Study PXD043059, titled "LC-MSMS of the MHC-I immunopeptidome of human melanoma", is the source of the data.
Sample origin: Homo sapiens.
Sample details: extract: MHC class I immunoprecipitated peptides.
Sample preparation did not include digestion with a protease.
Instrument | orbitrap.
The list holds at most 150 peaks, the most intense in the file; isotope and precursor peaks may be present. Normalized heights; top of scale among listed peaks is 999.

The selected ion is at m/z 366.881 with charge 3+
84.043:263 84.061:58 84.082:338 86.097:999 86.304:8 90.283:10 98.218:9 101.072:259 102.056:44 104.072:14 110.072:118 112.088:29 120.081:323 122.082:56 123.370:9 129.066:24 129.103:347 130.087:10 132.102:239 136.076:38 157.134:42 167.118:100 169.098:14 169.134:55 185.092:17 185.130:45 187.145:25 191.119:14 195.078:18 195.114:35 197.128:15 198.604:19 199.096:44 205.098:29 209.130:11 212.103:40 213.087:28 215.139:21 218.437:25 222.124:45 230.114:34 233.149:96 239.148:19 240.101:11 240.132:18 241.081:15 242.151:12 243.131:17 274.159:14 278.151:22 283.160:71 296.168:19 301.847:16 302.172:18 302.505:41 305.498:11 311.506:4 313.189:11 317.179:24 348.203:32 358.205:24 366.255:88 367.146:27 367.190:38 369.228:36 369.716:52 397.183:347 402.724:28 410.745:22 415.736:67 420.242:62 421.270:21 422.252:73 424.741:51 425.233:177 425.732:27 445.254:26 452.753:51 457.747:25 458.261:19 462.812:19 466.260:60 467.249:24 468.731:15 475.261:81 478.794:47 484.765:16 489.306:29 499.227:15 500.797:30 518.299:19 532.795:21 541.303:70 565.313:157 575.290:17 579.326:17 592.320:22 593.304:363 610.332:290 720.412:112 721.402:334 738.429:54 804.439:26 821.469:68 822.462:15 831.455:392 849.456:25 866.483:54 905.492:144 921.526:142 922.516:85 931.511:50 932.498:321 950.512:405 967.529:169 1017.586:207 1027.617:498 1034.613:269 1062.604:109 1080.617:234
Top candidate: QERPVKQTI
Match confidence: confident, 99%
Monoisotopic mass: 1097.6193 Da; Source protein: Phosphatidylinositol 4-phosphate 3-kinase C2 domain-containing subunit beta (PIK3C2B, O00750); Position in protein: 491-499; Neutral mass: 1097.621 Da; Order not shown by the fragments: Q1-E2, R3-V5
Matched peaks: immonium E-H2O (84.043) | immonium K-NH3 (84.082) | immonium L/I (86.097) | a1 (101.072) | immonium E (102.056) | immonium R-NH3 (112.088) | y1 (132.102) | int PV-CO (169.134) | int PV (197.128) | b3-H2O(2+) (198.604) | b3-NH3(2+) (199.096) | y2-H2O (215.139) | a2 (230.114) | y2 (233.149) | b2-H2O (240.101) | b2-NH3 (241.081) | b6(2+) (369.716) | b3-NH3 (397.183) | y7(2+) (421.270) | b7-H2O(2+) (424.741) | b7-NH3(2+) (425.233) | b7-NH3(2+) M+1 (425.732) | b8-H2O(2+) (475.261) | y4 (489.306) | b5-H2O (592.320) | b5-NH3 (593.304) | b5 (610.332) | b6-H2O (720.412) | b6-NH3 (721.402) | b6 (738.429) | b7-NH3 (849.456) | b7 (866.483) | b8-NH3 (950.512) | b8 (967.529)